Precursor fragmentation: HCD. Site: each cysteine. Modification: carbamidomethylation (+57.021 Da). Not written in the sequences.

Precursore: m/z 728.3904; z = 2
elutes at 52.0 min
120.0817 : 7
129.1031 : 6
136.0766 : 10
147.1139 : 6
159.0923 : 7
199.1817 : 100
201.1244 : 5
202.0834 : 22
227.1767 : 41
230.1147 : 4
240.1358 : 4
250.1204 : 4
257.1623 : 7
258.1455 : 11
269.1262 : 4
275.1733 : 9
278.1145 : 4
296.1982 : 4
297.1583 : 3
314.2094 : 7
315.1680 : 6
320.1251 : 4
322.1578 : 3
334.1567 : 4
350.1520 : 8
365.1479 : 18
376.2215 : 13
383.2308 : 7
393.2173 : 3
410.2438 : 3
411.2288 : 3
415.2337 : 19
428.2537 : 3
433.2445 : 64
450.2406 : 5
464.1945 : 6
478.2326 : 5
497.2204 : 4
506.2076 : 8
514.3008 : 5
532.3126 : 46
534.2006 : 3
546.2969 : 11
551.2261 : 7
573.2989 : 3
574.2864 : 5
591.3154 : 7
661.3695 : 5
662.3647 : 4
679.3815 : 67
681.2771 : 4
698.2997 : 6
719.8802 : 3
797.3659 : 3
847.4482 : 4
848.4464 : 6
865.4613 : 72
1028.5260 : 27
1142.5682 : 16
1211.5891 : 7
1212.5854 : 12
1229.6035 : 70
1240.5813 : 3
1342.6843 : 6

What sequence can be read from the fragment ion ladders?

Precursor m/z 728.3904, charge 2+, neutral mass 1454.766 Da.

Reading the y ions from the C-terminus, with water plus a proton (19.018) as the start:
y1 147.1139: +128.0961 = K
y2 275.1733: +128.0594 = Q
y3 376.2215: +101.0482 = T
y4 433.2445: +57.0230 = G
y5 532.3126: +99.0681 = V
y6 679.3815: +147.0689 = F
y7 865.4613: +186.0798 = W
y8 1028.5260: +163.0647 = Y
y9 1142.5682: +114.0422 = N
y10 1229.6035: +87.0353 = S
y11 1342.6843: +113.0808 = L/I
Intact peptide (MH+) less the final y ion: 113.09 = L/I

Reading the b ions from the N-terminus, with a proton (1.007) as the start:
b2 227.1767: +226.1694 = a mass that would fit L/I + L/I
b3 314.2094: +87.0327 = S
b4 428.2537: +114.0443 = N
b5 591.3154: +163.0617 = Y

With a calculated mass of 1454.756 Da, LLSNYWFVGTQK is the matched peptide. Telling L from I takes more than these masses.

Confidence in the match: 99%
Interpreted peaks: 147.1139 [y1]; 275.1733 [y2]; 376.2215 [y3]; 433.2445 [y4]; 532.3126 [y5]; 679.3815 [y6]; 865.4613 [y7]; 1028.5260 [y8]; 1142.5682 [y9]; 1229.6035 [y10]; 1342.6843 [y11]; 227.1767 [b2]; 314.2094 [b3]; 428.2537 [b4]; 591.3154 [b5]; 129.1031 [y1-H2O]; 257.1623 [y2-H2O]; 258.1455 [y2-NH3]; 415.2337 [y4-H2O]; 514.3008 [y5-H2O]; 661.3695 [y6-H2O]; 847.4482 [y7-H2O]; 1211.5891 [y10-H2O]; 1212.5854 [y10-NH3]; 296.1982 [b3-H2O]; 410.2438 [b4-H2O]; 411.2288 [b4-NH3]; 574.2864 [b5-NH3]; 199.1817 [a2]; 719.8802 [precursor-NH3++]; 201.1244 [int LS]; 202.0834 [int SN]; 230.1147 [int TQ]; 250.1204 [int NY-CO]; 278.1145 [int NY]; 297.1583 [int LSN-H2O]; 315.1680 [int LSN]; 322.1578 [int YW-CO]; 334.1567 [int WF]; 350.1520 [int YW]; 365.1479 [int SNY]; 464.1945 [int NYW]; 478.2326 [int LSNY]; 497.2204 [int YWF]; 551.2261 [int SNYW]; 120.0817 [imm. F]; 136.0766 [imm. Y]; 159.0923 [imm. W]